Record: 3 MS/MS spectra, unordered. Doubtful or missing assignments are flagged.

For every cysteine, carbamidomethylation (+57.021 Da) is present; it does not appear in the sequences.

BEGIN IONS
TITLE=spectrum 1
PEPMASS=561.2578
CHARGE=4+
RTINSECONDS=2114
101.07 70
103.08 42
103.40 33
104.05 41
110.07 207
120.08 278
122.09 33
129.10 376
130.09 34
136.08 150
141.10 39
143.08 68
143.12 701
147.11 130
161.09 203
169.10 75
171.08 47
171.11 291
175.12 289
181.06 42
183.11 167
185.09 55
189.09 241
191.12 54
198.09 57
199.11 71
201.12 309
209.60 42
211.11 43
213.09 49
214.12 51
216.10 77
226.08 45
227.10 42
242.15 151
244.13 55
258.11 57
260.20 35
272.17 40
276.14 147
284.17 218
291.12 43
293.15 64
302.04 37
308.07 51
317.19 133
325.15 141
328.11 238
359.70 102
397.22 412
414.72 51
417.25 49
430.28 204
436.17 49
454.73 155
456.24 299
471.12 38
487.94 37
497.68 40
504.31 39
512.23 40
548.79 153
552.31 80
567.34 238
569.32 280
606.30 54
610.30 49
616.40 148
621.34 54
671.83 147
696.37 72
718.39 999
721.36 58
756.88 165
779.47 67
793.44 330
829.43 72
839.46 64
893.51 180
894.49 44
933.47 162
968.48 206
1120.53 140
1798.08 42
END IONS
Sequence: VNQDMCM[Oxidation]KVPDDPEHLAAR, possible, 50%; VNQDM[Oxidation]CMKVPDDPEHLAAR, possible, 45%
The site of the modification is ambiguous.
From protein: Lambda-crystallin homolog (CRYL1, Q9Y2S2)
Annotated peaks (best match):
101.07: immonium Q
104.05: immonium M
110.07: immonium H
175.12: y1
214.12: b2
284.17: y5(2+)
317.19: y3
325.15: b3-NH3
328.11: int(PDD)
397.22: y7(2+)
430.28: y4
436.17: int(CM[Oxidation]K)
454.73: y8(2+)
567.34: y5
610.30: y11(2+)
696.37: y6
793.44: y7

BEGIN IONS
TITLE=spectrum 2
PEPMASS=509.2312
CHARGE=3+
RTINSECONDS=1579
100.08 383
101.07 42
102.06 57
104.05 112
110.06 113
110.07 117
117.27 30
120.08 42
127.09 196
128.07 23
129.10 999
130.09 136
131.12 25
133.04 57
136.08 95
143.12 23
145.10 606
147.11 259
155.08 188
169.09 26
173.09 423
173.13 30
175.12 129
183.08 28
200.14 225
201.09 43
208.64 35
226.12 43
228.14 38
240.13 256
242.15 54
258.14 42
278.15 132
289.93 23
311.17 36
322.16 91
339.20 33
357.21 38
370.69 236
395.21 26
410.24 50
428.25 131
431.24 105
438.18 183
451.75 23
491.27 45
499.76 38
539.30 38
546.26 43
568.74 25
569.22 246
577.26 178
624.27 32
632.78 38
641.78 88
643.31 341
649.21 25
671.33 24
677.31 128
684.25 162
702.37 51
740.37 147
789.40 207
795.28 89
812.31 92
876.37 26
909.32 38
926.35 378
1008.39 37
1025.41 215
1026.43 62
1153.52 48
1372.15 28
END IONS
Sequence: ATAEKVNQDMCMK, confident, 99%
Modifications: only the fixed ones
From protein: Lambda-crystallin homolog (CRYL1, Q9Y2S2)
Annotated peaks:
101.07: immonium Q
102.06: immonium E
104.05: immonium M
129.10: y1-H2O
130.09: y1-NH3
133.04: immonium C(cam)
145.10: a2
147.11: y1
155.08: b2-H2O
173.09: b2
183.08: int(AE-H2O)
201.09: int(AE)
226.12: b3-H2O
240.13: int(EK-H2O)
258.14: int(EK)
278.15: y2
339.20: int(EKV-H2O)
357.21: int(EKV)
428.25: int(AEKV)
438.18: y3
568.74: y9-NH3(2+)
569.22: y4
577.26: y9(2+)
632.78: y10-H2O(2+)
641.78: y10(2+)
677.31: y11(2+)
684.25: y5
795.28: y6-NH3
812.31: y6
909.32: y7-NH3
926.35: y7
1008.39: y8-NH3
1025.41: y8
1153.52: y9

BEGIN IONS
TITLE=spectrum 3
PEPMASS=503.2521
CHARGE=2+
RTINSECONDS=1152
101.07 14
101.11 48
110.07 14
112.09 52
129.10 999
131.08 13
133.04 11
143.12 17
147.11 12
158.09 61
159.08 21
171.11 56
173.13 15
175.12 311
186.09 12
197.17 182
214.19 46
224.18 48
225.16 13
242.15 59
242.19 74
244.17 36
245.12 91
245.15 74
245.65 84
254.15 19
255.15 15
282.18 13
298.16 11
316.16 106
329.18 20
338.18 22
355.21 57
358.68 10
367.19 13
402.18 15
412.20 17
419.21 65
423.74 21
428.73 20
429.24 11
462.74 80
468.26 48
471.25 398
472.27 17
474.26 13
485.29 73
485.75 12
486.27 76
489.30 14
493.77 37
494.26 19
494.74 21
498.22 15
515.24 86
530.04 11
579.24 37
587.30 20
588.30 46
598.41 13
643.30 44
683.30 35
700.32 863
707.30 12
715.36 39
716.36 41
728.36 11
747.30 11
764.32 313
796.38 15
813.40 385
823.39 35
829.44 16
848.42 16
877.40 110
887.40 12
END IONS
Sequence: KIGQCPM[Oxidation]R, confident, 99%
Modifications: oxidation on M7
From protein: Lambda-crystallin homolog (CRYL1, Q9Y2S2)
Annotated peaks:
101.07: immonium Q
101.11: a1
112.09: immonium R-NH3
133.04: immonium C(cam)
158.09: y1-NH3
175.12: y1
214.19: a2
224.18: b2-H2O
225.16: b2-NH3
242.19: b2
282.18: b3-NH3
355.21: y3-CH4SO
402.18: y3-NH3
419.21: y3
471.25: prec-CH4SO(2+)
494.74: prec-NH3(2+)
515.24: y4-CH4SO
579.24: y4
587.30: b5
643.30: y5-CH4SO
700.32: y6-CH4SO
707.30: y5
764.32: y6
813.40: y7-CH4SO
877.40: y7

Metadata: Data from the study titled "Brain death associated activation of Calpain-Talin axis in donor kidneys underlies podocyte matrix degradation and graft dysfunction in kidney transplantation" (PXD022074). The sample originates from Homo sapiens. The digesting enzyme was trypsin. The mass spectrometer was Q Exactive HF.